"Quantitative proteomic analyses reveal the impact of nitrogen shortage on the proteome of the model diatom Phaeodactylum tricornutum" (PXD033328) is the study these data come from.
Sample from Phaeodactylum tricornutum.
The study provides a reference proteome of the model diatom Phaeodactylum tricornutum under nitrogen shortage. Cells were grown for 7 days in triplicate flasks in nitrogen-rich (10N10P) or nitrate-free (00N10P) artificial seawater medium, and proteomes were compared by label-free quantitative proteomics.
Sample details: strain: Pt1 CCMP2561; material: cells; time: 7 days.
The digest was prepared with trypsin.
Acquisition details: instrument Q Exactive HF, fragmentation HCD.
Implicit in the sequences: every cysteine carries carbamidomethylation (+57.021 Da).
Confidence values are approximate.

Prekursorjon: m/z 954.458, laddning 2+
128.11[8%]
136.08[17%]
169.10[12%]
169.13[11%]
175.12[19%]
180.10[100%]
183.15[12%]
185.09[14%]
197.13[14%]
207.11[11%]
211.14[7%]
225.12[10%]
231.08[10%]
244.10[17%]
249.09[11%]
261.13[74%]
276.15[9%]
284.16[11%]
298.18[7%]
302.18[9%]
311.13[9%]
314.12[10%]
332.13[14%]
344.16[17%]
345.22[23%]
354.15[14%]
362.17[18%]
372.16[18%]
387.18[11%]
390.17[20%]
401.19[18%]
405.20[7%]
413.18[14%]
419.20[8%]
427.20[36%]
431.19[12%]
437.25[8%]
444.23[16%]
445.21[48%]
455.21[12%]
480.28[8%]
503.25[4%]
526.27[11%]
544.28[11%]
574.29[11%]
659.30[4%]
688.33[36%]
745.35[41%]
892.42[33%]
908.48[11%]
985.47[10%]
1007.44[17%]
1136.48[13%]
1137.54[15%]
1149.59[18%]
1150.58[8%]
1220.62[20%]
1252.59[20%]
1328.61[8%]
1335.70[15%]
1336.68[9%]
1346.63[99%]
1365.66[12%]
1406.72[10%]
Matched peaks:
* 276.15 = y2
* 405.20 = y3
* 688.33 = y5
* 745.35 = y6
* 892.42 = y7
* 1007.44 = y8
* 1136.48 = y9
* 1346.63 = y11
* 261.13 = b2
* 362.17 = b3
* 387.18 = y3-H2O
* 1328.61 = y11-H2O
* 197.13 = b2-CH4SO
* 298.18 = b3-CH4SO
* 344.16 = b3-H2O
* 445.21 = b4-H2O
* 544.28 = b5-H2O
* 413.18 = PWE internal
* 455.21 = PLED internal
* 659.30 = PLEDFG internal
Ranked matches:
1. LM[+15.9949]TTVPLEDFGPWEEK - 99%
PTMs: oxidation on M2 | Molecular formula: C87H130N18O28S | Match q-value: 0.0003 | Species: Phaeodactylum tricornutum | Precursor neutral mass: 1906.901 Da | Order not shown by the fragments: L1-M2, T4-V5, P6-L7, P12-W13, E15-K16